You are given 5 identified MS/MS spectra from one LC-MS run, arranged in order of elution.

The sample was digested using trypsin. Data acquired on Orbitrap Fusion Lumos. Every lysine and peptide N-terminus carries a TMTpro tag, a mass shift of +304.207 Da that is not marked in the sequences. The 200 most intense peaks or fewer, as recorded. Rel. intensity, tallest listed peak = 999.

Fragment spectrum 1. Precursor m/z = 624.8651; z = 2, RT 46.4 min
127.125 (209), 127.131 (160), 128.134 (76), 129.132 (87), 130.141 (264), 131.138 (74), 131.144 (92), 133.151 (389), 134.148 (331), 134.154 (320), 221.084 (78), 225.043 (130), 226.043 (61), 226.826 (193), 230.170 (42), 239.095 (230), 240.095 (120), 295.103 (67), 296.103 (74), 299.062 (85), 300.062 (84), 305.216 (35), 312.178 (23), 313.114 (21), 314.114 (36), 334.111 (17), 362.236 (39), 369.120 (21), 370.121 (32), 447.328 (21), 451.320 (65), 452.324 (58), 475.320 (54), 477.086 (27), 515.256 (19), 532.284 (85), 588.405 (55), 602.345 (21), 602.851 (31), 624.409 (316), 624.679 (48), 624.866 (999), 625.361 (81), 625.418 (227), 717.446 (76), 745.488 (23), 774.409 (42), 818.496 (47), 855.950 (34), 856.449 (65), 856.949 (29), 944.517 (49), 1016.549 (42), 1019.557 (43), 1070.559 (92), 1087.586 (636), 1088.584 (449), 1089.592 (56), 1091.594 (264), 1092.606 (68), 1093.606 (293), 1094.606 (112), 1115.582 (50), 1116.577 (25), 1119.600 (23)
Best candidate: GIIETAQGR - 90%
PTMs: only the fixed ones
Matched intensity: 43%
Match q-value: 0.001
Peak labels: 624.866 prec++, 133.151 tag reporter, 134.148 tag reporter, 134.154 tag reporter, 130.141 tag reporter, 127.125 tag reporter, 127.131 tag reporter, 131.144 tag reporter, 129.132 tag reporter, 532.284 y5+, 128.134 tag reporter, 717.446 b4+, 131.138 tag reporter, 588.405 b3+, 475.320 b2+, 818.496 b5+, 774.409 y7+, 362.236 b1+, 305.216 tag ion, 447.328 a2+, 515.256 y5-NH3+

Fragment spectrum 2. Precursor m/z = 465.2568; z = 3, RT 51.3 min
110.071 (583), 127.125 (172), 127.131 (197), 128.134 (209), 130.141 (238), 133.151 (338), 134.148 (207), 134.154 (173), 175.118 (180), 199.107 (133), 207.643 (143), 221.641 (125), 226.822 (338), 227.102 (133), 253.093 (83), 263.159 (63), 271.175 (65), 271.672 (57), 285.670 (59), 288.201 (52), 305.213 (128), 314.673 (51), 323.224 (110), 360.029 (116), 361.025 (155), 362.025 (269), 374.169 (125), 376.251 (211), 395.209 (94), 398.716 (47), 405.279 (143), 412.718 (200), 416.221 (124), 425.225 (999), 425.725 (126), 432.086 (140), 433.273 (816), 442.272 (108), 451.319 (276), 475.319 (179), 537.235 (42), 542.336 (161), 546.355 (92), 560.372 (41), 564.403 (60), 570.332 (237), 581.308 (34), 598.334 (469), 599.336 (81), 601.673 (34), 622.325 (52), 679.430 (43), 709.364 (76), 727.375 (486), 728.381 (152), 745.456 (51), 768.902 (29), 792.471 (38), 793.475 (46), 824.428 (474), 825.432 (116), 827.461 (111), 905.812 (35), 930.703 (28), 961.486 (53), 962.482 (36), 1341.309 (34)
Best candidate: QHPEFYLR - 99%
PTMs: only the fixed ones
Matched intensity: 60%
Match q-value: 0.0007
Peak labels: 433.273 b1+, 110.071 imm. H, 727.375 y5+, 824.428 y6+, 598.334 y4+, 133.151 tag reporter, 130.141 tag reporter, 570.332 b2+, 128.134 tag reporter, 134.148 tag reporter, 412.718 y6++, 127.131 tag reporter, 175.118 y1+, 134.154 tag reporter, 127.125 tag reporter, 542.336 a2+, 728.381 y5+ M+1, 405.279 a1+, 227.102 internal PE, 199.107 internal PE-CO, 305.213 tag ion, 374.169 internal PEF, 825.432 y6+ M+1, 599.336 y4+ M+1, 709.364 y5-H2O+, 271.175 y2-NH3+, 285.670 b2++, 961.486 y7+, 288.201 y2+, 398.716 b4++, 537.235 internal PEFY, 962.482 y7+ M+1, 581.308 y4-NH3+

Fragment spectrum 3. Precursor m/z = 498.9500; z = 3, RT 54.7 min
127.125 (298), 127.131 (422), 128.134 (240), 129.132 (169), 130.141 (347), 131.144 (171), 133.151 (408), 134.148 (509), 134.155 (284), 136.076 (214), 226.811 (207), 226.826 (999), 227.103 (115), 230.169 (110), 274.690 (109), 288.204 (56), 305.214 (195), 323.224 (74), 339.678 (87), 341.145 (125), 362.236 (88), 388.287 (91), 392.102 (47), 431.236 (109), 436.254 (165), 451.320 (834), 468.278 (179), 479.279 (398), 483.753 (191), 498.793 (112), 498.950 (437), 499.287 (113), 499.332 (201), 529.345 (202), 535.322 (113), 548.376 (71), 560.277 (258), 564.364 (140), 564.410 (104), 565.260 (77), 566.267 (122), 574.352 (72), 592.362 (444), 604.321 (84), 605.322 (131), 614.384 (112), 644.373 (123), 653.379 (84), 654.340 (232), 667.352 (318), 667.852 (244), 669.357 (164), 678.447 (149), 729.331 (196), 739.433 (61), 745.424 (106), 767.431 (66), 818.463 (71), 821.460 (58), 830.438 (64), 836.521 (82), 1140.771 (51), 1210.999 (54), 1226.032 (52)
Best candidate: GFRADDIQIR - 90%
PTMs: only the fixed ones
Matched intensity: 36%
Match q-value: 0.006
Peak labels: 134.148 tag reporter, 498.950 prec+++, 127.131 tag reporter, 133.151 tag reporter, 130.141 tag reporter, 127.125 tag reporter, 134.155 tag reporter, 128.134 tag reporter, 529.345 y4+, 305.214 tag ion, 483.753 b6++, 131.144 tag reporter, 129.132 tag reporter, 644.373 y5+, 499.287 prec+++ M+1, 362.236 b1+, 604.321 b8++, 830.438 y7+, 288.204 y2+

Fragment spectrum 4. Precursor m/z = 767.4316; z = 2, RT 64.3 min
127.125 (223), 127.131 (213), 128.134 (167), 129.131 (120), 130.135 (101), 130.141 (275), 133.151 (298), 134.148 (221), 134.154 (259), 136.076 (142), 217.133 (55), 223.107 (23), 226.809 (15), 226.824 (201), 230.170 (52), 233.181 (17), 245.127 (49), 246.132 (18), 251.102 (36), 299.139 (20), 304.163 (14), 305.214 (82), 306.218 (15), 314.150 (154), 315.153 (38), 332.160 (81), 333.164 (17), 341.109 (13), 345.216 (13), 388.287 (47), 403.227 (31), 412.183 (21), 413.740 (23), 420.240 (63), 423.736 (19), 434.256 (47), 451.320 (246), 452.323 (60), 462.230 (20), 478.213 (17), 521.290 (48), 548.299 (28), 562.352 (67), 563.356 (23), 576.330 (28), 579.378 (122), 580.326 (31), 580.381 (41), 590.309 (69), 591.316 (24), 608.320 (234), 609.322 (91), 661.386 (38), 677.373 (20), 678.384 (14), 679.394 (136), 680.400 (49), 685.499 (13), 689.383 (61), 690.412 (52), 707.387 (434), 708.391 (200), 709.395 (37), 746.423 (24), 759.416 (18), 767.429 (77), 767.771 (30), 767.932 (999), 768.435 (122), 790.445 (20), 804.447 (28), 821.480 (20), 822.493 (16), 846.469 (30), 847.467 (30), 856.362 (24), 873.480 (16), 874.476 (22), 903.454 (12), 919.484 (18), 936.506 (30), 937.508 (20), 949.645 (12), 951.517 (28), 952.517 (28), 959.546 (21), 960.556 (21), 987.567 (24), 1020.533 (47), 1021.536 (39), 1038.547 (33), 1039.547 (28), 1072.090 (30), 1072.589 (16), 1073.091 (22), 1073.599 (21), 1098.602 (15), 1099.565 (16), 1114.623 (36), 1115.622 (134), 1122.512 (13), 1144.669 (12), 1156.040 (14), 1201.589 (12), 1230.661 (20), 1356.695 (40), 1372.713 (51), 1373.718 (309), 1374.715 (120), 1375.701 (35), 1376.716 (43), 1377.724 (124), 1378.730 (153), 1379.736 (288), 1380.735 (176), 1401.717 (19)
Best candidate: DQLQGILASER - 90%
PTMs: only the fixed ones
Matched intensity: 26%
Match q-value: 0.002
Peak labels: 133.151 tag reporter, 130.141 tag reporter, 134.154 tag reporter, 127.125 tag reporter, 134.148 tag reporter, 127.131 tag reporter, 128.134 tag reporter, 129.131 tag reporter, 130.135 tag reporter, 305.214 tag ion, 767.429 prec++, 420.240 b1+, 661.386 b3+, 1114.623 y10+, 847.467 b5+ M+1, 846.469 b5+, 548.299 b2+, 959.546 b6+, 960.556 b6+ M+1, 462.230 y4+, 873.480 y8+, 306.218 tag ion M+1, 304.163 y2+

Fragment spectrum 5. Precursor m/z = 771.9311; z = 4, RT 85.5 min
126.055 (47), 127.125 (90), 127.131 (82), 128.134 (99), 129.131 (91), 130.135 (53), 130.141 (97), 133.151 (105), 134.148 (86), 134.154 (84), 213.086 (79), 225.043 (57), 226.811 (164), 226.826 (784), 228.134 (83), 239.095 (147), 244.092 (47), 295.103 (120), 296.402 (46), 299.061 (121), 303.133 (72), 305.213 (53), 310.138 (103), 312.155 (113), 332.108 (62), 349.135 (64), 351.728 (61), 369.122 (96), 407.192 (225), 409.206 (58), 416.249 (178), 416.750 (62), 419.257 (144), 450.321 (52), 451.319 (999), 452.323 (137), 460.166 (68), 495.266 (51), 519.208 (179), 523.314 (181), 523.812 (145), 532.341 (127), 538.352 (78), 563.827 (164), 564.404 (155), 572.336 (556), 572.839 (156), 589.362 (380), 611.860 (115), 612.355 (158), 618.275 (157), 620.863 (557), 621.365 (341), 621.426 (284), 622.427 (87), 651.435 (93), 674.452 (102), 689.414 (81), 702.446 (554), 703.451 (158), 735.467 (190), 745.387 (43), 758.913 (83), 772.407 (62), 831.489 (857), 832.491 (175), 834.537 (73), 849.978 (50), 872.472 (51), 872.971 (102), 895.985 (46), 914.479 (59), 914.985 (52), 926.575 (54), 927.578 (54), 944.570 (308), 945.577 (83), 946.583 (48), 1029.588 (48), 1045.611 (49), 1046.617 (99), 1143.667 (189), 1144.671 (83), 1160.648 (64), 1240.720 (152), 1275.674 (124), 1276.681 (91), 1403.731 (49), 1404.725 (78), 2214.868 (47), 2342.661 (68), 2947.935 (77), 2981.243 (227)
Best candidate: NLGIELTDDQLNITPPPDVNGLK - 99%
PTMs: only the fixed ones
Matched intensity: 70%
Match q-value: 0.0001
Peak labels: 451.319 y1+, 831.489 b5+, 620.863 y9++, 572.336 y8++, 702.446 b4+, 589.362 b3+, 621.365 y9++ M+1, 944.570 b6+, 621.426 y3+, 407.192 internal PPPD, 735.467 y4+, 1143.667 y8+, 832.491 b5+ M+1, 563.827 y8-NH3++, 703.451 b4+ M+1, 612.355 y9-NH3++, 572.839 y8++ M+1, 564.404 y2+, 1240.720 y9+, 419.257 b1+, 452.323 y1+ M+1, 532.341 b2+, 1275.674 b9+, 611.860 y9-H2O++, 312.155 internal PDV, 133.151 tag reporter, 310.138 internal PPD, 674.452 a4+, 1046.617 y7+, 128.134 tag reporter, 130.141 tag reporter, 1276.681 b9+ M+1, 129.131 tag reporter, 127.125 tag reporter, 622.427 y3+ M+1, 134.148 tag reporter, 134.154 tag reporter, 228.134 internal LN, 945.577 b6+ M+1, 1144.671 y8+ M+1, 127.131 tag reporter, 213.086 internal PD, 1404.725 b10+ M+1, 834.537 y5+, 460.166 internal TDDQ, 1160.648 b8+, 332.108 internal TDD, 409.206 internal PPDV, 305.213 tag ion, 130.135 tag reporter, 1403.731 b10+, 1045.611 b7+, 1029.588 y7-NH3+, 946.583 b6+ M+2, 244.092 internal DQ